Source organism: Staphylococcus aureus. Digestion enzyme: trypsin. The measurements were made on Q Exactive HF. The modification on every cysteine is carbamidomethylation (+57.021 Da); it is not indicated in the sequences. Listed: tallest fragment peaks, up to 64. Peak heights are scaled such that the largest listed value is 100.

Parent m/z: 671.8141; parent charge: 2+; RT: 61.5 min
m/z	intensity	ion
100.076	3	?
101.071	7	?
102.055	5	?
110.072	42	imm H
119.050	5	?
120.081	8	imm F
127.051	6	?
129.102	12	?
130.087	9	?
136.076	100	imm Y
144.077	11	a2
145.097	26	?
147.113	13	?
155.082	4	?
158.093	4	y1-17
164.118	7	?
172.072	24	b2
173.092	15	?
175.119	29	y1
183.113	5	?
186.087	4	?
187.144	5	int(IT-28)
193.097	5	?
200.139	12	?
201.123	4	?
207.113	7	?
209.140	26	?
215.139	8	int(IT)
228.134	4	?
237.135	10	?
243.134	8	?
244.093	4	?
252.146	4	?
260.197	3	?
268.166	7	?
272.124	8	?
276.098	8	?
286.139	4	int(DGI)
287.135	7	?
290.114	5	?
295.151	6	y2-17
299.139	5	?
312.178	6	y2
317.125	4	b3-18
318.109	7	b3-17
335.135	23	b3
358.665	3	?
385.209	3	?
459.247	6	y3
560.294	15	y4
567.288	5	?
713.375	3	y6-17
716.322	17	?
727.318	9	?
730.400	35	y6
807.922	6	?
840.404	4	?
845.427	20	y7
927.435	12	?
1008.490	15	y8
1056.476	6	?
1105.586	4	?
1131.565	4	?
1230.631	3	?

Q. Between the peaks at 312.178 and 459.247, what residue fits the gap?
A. Delta = 147.069; match: phenylalanine (F) (residue mass 147.068).

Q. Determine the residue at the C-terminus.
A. Arginine, R.

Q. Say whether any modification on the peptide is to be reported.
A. No, none.

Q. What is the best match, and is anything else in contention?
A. NGYYDGITFHR - secure, 99%
Another precursor seems to contribute: ATLESLCYQTR, charge 2, m/z 671.33; its peaks: 173.092: b2 | 567.288: y4 | 727.318: y5 | 840.404: y6 | 927.435: y7 | 1056.476: y8